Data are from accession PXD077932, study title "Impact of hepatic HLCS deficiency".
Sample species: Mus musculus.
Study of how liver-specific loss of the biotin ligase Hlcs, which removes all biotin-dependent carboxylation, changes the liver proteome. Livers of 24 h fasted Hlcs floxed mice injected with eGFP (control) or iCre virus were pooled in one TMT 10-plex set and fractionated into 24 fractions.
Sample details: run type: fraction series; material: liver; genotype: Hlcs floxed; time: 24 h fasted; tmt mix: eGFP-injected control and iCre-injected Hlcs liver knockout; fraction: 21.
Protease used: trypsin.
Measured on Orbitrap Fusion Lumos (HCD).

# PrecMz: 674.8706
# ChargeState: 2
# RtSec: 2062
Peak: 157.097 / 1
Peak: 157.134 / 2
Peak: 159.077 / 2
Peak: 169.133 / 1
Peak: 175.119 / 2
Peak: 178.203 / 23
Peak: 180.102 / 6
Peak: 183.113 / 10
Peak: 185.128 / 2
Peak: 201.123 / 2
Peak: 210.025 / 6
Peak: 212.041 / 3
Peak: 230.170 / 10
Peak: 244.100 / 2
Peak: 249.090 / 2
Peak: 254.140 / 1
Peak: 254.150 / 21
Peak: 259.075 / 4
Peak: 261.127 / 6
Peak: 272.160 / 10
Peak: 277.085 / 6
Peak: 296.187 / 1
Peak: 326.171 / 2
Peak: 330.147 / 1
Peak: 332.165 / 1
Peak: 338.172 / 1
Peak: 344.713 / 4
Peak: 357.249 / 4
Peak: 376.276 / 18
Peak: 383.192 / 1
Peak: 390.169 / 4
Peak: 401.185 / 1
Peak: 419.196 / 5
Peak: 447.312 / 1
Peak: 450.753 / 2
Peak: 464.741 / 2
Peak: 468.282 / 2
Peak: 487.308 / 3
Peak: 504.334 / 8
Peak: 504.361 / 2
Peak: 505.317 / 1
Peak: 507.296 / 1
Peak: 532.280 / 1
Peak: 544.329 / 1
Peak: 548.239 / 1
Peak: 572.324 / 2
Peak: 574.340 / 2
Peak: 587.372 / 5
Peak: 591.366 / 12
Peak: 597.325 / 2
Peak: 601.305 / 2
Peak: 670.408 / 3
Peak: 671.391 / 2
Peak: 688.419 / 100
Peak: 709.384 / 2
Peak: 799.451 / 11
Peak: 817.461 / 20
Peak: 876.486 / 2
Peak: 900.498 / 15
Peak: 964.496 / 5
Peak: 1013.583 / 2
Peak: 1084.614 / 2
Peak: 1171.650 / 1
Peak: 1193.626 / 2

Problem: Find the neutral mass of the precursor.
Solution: In daltons, 1347.727, from (m/z − 1.00728) × 2.

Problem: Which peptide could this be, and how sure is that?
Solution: ISALM[Oxidation]EPSQK[TMT6plex]
Confidence: confident, 99%
Not ruled out: none

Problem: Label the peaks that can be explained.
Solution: 688.419 = y4, 254.150 = b3-H2O, 817.461 = y5, 376.276 = y1, 900.498 = y6-CH4SO, 591.366 = y3, 799.451 = y5-H2O, 230.170 = intact tag, 183.113 = b2-H2O, 272.160 = b3, 504.334 = y2, 261.127 = internal-LM[Oxidation], 277.085 = internal-M[Oxidation]E, 419.196 = internal-SALM[Oxidation], 964.496 = y6, 259.075 = internal-M[Oxidation]E-H2O, 390.169 = internal-LM[Oxidation]E, 670.408 = y4-H2O, 487.308 = y2-NH3, 1013.583 = y7-CH4SO, 201.123 = b2, 157.134 = internal-AL-CO, 574.340 = y3-NH3, 185.128 = internal-AL, 671.391 = y4-NH3, 1084.614 = y8-CH4SO, 468.282 = b5-CH4SO, 159.077 = internal-SA, 249.090 = internal-M[Oxidation]E-CO, 597.325 = b6-CH4SO, 532.280 = b5, 1171.650 = y9-CH4SO, 332.165 = internal-ALM[Oxidation]

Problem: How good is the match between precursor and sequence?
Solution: The error is -0.3 ppm relative to the theoretical m/z of 674.8708.

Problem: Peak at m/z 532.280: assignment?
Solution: m/z: 532.280 | Ion: b5 | Description: the first 5 residues (ISALM), charge 1+